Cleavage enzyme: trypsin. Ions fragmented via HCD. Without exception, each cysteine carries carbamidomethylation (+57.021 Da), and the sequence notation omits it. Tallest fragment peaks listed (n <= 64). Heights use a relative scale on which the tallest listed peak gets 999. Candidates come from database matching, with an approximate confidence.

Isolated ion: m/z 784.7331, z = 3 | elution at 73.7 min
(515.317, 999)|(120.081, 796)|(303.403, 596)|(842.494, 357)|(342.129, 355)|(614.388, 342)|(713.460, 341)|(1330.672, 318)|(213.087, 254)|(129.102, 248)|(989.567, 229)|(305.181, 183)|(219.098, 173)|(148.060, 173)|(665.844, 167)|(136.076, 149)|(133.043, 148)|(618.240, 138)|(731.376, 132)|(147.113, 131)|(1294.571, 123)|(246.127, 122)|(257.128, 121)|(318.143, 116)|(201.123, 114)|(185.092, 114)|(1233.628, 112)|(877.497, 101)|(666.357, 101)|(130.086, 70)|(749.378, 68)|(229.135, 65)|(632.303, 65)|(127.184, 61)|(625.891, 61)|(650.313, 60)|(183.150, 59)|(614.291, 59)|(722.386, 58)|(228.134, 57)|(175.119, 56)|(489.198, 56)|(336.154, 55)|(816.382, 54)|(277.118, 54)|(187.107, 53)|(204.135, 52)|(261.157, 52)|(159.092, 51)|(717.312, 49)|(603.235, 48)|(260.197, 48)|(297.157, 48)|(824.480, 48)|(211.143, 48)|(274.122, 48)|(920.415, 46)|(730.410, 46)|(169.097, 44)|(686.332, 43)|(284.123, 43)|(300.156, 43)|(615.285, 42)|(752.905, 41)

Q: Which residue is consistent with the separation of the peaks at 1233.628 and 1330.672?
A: With a residue mass of 97.053, proline (P) matches the gap of 97.044.

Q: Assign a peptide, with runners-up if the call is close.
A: TSFVNTVCLPDEFEVVPIGTK
Estimated probability: 99%

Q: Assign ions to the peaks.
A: y(5) at 515.317 | immonium F at 120.081 | y(8) at 842.494 | internal PDE at 342.129 | y(6) at 614.388 | y(7) at 713.460 | y(12) at 1330.672 | internal PD at 213.087 | y(1)-H2O at 129.102 | y(9) at 989.567 | y(3) at 305.181 | y(12) 2+ at 665.844 | immonium C(cam) at 133.043 | internal PDEFE at 618.240 | b(7)-H2O at 731.376 | y(1) at 147.113 | internal CL-CO at 246.127 | b(3)-H2O at 318.143 | y(4)-NH3 2+ at 201.123 | internal PD-CO at 185.092 | y(11) at 1233.628 | y(1)-NH3 at 130.086 | b(7) at 749.378 | b(6)-H2O at 632.303 | b(6) at 650.313 | internal LP-CO at 183.150 | y(13) 2+ at 722.386 | internal PDEF at 489.198 | b(3) at 336.154 | internal EF at 277.118 | y(8)-H2O at 824.480 | internal LP at 211.143 | internal CL at 274.122

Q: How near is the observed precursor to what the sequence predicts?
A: Theory gives m/z 784.7312; the error is then +2.4 ppm.

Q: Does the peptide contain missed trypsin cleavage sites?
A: There are none.

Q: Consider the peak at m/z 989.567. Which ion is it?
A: The peak at m/z 989.567 is the ion y(9), which here means the last 9 residues (FEVVPIGTK), charge 1+.